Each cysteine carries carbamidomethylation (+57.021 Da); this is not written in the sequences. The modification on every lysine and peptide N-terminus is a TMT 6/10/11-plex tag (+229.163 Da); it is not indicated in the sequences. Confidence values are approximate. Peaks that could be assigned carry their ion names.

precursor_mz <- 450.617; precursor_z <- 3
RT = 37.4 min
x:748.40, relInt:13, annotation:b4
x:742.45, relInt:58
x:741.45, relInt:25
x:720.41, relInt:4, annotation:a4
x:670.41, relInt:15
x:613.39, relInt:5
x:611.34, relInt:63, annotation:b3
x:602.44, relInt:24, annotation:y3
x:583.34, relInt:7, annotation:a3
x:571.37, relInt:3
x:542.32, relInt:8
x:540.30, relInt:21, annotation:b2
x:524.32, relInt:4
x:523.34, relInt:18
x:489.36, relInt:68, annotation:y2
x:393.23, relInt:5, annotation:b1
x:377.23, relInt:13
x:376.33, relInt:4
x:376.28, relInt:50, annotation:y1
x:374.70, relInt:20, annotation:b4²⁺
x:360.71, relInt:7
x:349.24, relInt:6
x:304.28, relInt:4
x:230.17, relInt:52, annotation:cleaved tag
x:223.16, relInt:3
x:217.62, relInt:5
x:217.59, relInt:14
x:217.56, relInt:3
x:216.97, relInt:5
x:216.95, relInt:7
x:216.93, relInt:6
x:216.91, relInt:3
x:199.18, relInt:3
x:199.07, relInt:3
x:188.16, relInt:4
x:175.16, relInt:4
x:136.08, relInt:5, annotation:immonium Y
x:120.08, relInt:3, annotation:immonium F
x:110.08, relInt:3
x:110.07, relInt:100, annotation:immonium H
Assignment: YFAHIIK (0.99)
Modified residues: only the fixed ones
Bonds covered: 6 of 6
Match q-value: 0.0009
Protein's organism: Rattus norvegicus
Measured neutral mass: 1348.829 Da

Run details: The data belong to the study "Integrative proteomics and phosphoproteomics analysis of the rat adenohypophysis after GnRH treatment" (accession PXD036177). This one is from Rattus norvegicus. Conditions of this sample: material: adenohypophysis; multiplexed conditions: negative control and GnRH (gonadorelin) treated. Enzyme: trypsin. Data were collected with HCD fragmentation on Q Exactive HF.